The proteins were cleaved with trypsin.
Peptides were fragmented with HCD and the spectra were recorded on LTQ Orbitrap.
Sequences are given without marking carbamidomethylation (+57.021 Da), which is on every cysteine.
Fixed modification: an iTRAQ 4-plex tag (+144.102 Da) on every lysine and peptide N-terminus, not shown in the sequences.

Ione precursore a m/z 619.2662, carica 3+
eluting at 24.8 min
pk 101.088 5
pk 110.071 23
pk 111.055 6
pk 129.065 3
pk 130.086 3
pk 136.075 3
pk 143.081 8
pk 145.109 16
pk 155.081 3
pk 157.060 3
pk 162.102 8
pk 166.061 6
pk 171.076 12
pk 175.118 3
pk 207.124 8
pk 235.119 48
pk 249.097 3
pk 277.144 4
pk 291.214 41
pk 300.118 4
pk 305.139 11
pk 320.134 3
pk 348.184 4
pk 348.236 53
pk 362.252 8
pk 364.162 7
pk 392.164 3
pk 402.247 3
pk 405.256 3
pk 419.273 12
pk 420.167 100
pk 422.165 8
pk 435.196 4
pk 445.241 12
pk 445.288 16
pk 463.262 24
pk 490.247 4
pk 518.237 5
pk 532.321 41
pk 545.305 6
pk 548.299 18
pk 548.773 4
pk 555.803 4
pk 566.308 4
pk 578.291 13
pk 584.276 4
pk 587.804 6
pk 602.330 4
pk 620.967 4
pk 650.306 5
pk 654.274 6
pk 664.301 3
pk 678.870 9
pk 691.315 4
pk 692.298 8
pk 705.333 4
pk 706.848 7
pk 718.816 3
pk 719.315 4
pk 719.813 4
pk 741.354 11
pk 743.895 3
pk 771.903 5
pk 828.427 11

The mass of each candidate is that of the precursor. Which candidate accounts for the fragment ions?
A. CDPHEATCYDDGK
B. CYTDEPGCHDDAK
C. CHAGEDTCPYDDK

Answer: A
Match counts for b and y ions: 10 for A, 3 for B and 2 for C.

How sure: near certain, 99%
Matched peaks:
Imm-H: 110.071
Imm-Y: 136.075
cleaved tag: 145.109
internal PH-CO: 207.124
internal PH: 235.119
a1: 277.144
y1: 291.214
b1: 305.139
y2: 348.236
internal PHE: 364.162
b5++: 392.164
b2: 420.167
internal PHEA: 435.196
y3: 463.262
y4: 578.291
b4: 654.274
y11++: 718.816
y11++ 13C: 719.315
y11++ 13C2: 719.813
y5: 741.354